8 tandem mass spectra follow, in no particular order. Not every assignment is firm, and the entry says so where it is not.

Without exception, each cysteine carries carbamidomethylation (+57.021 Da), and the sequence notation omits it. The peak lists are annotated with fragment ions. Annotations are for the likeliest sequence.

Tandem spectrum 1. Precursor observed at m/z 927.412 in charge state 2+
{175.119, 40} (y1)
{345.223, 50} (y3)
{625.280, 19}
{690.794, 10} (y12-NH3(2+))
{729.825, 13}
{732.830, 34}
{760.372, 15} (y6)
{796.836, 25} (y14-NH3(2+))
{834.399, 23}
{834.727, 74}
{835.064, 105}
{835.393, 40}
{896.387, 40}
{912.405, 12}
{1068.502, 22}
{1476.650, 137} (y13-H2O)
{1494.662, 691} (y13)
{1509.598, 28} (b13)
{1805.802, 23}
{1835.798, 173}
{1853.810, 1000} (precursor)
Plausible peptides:
1. IMDPNIVGSEHYDVAR with a calcium ion in place of two protons (+37.947 Da); the site is not settled: uncertain
Observed mass: 1852.809 Da

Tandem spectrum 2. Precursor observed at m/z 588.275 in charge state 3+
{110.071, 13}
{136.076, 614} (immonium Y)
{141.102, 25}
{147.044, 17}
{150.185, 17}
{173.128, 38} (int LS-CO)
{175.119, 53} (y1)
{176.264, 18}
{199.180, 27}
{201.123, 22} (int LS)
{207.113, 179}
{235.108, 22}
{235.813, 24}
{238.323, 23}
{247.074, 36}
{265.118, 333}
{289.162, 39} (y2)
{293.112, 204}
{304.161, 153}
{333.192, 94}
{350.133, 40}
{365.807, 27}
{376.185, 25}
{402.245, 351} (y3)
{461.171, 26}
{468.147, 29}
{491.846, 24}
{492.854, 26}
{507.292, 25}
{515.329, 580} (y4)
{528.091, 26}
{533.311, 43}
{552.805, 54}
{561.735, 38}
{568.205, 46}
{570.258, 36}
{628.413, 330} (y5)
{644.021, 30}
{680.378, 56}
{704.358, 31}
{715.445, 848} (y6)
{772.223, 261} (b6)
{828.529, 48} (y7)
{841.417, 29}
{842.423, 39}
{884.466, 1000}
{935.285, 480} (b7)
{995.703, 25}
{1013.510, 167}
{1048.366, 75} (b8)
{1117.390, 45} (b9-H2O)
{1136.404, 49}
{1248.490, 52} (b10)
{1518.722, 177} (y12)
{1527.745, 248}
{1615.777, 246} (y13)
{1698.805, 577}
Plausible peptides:
1. M[Oxidation]PCTEDYLSLILNR, carrying a sodium ion in place of a proton (+21.982 Da) at an undetermined site: probable
From protein: Albumin (ALB, P02769)
Observed mass: 1761.803 Da

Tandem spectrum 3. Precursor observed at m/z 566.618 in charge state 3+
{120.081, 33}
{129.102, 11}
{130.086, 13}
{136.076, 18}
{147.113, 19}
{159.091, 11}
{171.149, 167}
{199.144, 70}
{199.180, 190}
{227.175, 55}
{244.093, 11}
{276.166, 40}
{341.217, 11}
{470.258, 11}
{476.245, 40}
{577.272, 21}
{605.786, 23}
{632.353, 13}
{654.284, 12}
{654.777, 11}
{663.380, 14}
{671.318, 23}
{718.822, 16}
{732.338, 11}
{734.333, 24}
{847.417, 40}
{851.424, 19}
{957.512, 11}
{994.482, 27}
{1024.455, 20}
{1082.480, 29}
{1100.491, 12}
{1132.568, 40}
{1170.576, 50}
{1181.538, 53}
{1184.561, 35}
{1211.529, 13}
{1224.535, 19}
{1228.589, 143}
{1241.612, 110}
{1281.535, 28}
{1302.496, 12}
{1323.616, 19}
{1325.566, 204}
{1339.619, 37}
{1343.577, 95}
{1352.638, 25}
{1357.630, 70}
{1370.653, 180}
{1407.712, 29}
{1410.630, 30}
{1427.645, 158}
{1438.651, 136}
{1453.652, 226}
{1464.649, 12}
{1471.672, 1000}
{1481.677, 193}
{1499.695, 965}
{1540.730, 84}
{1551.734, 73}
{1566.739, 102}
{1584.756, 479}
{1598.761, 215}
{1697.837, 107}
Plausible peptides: unknown
Observed mass: 1696.832 Da

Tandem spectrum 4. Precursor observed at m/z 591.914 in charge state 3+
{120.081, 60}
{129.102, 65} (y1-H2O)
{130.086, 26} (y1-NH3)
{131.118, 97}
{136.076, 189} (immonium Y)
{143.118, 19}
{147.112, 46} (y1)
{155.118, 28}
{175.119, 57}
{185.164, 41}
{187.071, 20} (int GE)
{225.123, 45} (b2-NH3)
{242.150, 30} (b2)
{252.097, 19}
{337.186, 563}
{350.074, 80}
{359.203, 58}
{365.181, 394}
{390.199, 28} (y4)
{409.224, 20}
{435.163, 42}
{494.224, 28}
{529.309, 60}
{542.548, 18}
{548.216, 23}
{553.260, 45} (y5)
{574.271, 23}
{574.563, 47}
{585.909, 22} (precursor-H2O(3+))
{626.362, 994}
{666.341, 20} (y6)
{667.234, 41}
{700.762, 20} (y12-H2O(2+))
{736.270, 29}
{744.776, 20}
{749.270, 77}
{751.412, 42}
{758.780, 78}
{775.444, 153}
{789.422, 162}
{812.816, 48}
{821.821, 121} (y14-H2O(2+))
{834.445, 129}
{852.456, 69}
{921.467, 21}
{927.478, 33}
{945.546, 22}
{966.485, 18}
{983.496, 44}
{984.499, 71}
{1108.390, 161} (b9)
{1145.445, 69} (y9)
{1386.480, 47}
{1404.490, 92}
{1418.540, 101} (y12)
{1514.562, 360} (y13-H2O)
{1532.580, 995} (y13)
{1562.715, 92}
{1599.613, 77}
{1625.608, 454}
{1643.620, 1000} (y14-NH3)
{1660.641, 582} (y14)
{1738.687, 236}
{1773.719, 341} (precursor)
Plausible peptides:
1. IQNTGDYYDLYGGEK with a calcium ion in place of two protons (+37.947 Da); the site is not settled: probable
From protein: Tyrosine-protein phosphatase non-receptor type 11 (PTPN11, Q06124)
Observed mass: 1772.720 Da

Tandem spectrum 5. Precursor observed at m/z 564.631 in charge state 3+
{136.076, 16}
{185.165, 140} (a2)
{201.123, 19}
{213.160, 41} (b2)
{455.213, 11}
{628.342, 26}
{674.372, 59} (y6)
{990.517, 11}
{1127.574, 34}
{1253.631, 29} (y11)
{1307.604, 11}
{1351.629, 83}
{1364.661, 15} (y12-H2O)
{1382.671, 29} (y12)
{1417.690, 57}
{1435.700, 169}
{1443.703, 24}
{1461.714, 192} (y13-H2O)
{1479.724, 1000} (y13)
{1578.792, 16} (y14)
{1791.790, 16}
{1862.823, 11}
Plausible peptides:
1. LVPELDTIVPLESTK and a calcium ion in place of two protons (+37.947 Da), position not fixed by the fragments: uncertain
Observed mass: 1690.871 Da

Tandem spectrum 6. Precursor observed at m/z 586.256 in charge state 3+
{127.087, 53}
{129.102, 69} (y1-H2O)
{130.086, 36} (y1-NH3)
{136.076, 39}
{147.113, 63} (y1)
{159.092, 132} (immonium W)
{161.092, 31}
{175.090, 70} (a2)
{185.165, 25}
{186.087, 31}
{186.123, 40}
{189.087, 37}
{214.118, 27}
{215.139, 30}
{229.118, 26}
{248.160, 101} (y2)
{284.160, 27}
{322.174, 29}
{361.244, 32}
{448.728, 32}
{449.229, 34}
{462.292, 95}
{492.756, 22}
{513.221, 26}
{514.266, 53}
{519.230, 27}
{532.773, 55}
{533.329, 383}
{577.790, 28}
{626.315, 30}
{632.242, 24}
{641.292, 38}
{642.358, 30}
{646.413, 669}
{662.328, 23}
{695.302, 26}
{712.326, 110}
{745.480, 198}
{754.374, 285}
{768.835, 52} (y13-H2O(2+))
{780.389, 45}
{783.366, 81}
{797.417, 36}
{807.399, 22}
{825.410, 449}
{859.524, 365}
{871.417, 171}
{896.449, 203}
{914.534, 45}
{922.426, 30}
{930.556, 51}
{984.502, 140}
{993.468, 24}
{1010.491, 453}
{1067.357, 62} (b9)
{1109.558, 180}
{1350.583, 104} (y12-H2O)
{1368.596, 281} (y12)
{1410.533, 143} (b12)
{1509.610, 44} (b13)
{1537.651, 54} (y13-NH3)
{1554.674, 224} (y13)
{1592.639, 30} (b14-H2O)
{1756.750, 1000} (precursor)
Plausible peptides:
1. AMWPDGQQDITEVTK with a calcium ion in place of two protons (+37.947 Da) (unlocalised): uncertain
Observed mass: 1755.746 Da

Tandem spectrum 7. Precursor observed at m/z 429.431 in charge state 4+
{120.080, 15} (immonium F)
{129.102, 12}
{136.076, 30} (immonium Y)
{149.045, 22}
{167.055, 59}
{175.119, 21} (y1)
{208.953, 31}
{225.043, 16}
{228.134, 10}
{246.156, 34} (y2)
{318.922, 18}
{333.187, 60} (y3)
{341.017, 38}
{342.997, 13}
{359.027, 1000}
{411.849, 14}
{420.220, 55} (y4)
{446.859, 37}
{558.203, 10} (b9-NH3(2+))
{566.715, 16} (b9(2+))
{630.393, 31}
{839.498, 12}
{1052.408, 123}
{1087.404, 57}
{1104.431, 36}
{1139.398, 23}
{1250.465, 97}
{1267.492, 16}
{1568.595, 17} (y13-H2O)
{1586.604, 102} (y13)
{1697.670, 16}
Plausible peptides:
1. KFEEEGNPYYSSAR plus a calcium ion in place of two protons (+37.947 Da), site not determined: uncertain
Observed mass: 1713.695 Da

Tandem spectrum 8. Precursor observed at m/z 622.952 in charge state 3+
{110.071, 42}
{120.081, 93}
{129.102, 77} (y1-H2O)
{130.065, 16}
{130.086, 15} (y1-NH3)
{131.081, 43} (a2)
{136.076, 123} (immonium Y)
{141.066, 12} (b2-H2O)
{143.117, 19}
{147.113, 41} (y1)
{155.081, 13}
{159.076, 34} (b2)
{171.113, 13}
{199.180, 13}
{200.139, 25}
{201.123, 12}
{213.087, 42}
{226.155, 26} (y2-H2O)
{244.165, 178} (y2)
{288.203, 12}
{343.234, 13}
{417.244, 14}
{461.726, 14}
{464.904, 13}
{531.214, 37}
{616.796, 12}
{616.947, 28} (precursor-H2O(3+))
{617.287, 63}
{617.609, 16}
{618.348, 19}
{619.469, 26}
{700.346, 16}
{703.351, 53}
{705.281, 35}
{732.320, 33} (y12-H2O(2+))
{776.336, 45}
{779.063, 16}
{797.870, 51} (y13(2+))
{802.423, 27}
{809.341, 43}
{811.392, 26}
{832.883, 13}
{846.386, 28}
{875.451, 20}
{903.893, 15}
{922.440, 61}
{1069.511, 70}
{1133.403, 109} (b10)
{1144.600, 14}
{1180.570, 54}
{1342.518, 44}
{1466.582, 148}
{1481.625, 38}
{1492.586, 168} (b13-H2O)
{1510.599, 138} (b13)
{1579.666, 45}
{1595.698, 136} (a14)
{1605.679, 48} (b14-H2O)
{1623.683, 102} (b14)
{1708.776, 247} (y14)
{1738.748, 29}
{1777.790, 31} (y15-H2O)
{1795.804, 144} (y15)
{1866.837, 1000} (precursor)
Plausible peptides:
1. ASNLENSTYDLYTIPK + a calcium ion in place of two protons (+37.947 Da) (site open): probable
From protein: Coatomer subunit alpha (COPA, P53621)
Observed mass: 1865.834 Da

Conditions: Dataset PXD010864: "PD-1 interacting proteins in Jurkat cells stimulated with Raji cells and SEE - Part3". Sample species: Homo sapiens. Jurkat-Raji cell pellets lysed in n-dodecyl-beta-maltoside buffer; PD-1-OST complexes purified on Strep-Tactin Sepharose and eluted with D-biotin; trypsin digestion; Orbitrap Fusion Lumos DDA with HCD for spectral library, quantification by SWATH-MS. Protease for the digest: trypsin. Recorded on Orbitrap Fusion Lumos. Fragment peaks have been charge-reduced to 1+ wherever their charge could be determined.